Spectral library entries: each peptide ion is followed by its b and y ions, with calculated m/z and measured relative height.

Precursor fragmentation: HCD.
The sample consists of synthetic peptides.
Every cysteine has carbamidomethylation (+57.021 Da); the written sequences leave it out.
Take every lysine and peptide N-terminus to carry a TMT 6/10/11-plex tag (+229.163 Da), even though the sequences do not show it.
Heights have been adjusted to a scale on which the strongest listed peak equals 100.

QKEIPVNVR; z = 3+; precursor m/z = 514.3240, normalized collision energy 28
175.1190 [48] (y1+)
274.1874 [4] (y2+)
292.6794 [4] (y5++)
358.2470 [8] (b2++)
422.7683 [69] (b3++)
479.3103 [100] (b4++)
527.8367 [3] (b5++)
577.3709 [17] (b6++)
584.3515 [24] (y5+)
592.3716 [8] (y8++)
634.3923 [32] (b7++)
683.9266 [18] (b8++)
697.4355 [5] (y6+)
826.4781 [3] (y7+)
957.6133 [1] (b4+)

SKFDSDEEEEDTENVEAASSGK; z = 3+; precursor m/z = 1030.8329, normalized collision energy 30
317.2022 [4] (b1+)
337.7337 [2] (b2++)
376.2757 [13] (y1+)
433.2972 [28] (y2+)
468.7814 [58] (b4++)
520.3292 [34] (y3+)
569.8109 [45] (b6++)
607.3613 [72] (y4+)
634.3322 [9] (b7++)
674.4601 [2] (b2+)
678.3984 [68] (y5+)
698.8535 [19] (b8++)
749.4355 [72] (y6+)
763.3748 [25] (b9++)
821.5286 [2] (b3+)
827.8961 [30] (b10++)
878.4781 [100] (y7+)
885.4095 [74] (b11++)
935.9333 [26] (b12++)
936.5555 [15] (b4+)
977.5465 [25] (y8+)
1000.4547 [55] (b13++)
1057.4761 [81] (b14++)
1091.5895 [32] (y9+)
1107.0104 [38] (b15++)
1138.6145 [15] (b6+)
1171.5316 [30] (b16++)
1207.0502 [15] (b17++)
1220.6320 [9] (y10+)
1242.5687 [6] (b18++)
1267.6571 [6] (b7+)
1321.6797 [15] (y11+)
1396.6997 [11] (b8+)
1436.7067 [9] (y12+)
1525.7422 [6] (b9+)
1565.7493 [4] (y13+)
1654.7848 [6] (b10+)
1769.8118 [11] (b11+)

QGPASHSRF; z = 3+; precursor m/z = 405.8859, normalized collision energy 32
120.0811 [7] (imm F)
166.0863 [2] (y1+)
273.6428 [17] (y4++)
317.1588 [11] (y5++)
322.1874 [3] (y2+)
358.2288 [6] (b1+)
401.2037 [5] (y7++)
404.2192 [2] (b6++)
409.2194 [31] (y3+)
415.2502 [100] (b2+)
429.7145 [2] (y8++)
546.2783 [24] (y4+)
583.3401 [19] (b4+)
633.3104 [29] (y5+)
670.3721 [10] (b5+)
704.3475 [14] (y6+)

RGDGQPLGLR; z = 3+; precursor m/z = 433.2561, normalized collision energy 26
175.1190 [15] (y1+)
193.6393 [1] (b1++)
278.1843 [14] (y5++)
279.6635 [100] (b3++)
308.1742 [6] (b4++)
345.2245 [9] (y3+)
372.2035 [24] (b5++)
420.7299 [6] (b6++)
458.3085 [5] (y4+)
477.2719 [6] (b7++)
505.7827 [25] (b8++)
555.3613 [29] (y5+)
562.3247 [14] (b9++)
615.3412 [5] (b4+)
683.4199 [2] (y6+)
740.4413 [41] (y7+)
743.3998 [5] (b5+)
1010.5580 [2] (b8+)